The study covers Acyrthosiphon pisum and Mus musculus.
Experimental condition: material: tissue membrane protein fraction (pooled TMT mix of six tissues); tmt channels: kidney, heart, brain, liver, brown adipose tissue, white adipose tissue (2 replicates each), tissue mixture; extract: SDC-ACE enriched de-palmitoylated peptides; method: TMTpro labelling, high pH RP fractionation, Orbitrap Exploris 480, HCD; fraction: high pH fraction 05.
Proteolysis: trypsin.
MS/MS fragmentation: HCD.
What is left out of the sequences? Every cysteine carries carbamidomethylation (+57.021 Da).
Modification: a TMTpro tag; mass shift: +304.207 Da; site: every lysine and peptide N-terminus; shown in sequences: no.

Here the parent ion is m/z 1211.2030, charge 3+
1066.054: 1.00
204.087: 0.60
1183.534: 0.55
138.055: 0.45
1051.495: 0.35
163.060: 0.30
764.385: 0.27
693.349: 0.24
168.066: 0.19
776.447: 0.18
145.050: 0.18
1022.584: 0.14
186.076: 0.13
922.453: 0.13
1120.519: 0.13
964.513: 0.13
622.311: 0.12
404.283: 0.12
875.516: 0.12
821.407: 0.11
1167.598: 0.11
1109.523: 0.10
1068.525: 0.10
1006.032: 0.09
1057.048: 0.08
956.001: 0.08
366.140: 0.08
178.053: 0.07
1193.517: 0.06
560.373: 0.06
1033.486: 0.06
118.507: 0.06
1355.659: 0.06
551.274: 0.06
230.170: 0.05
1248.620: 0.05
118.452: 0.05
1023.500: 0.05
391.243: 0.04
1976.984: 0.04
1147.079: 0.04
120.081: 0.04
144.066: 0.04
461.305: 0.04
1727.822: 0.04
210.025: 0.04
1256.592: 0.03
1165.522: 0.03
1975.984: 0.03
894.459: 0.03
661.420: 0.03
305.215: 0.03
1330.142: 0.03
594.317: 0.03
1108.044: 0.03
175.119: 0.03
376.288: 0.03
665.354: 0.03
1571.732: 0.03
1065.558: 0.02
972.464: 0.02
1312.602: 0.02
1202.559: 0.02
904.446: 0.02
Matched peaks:
y1	175.119
b1	404.283
b2	461.305
b3	560.373
b4	661.420
b5	776.447
b6	875.516
b7	1022.584
a1	376.288
HexNAc fragment	138.055
HexNAc fragment	144.066
HexNAc-2H2O	168.066
HexNAc-H2O	186.076
HexNAc	204.087
HexHexNAc	366.140
Y0 2+	964.513
Y1 2+	1066.054
Y2 2+	1167.598
Y3 2+	1248.620
imm(F)	120.081
cleaved tag	305.215
Likeliest peptide: VGVTDVFPN(+1702.58)GTQFSR selected as M+1 [0.90]
Calculated mass: 3629.5938 Da; Order taken from the database: P8-S14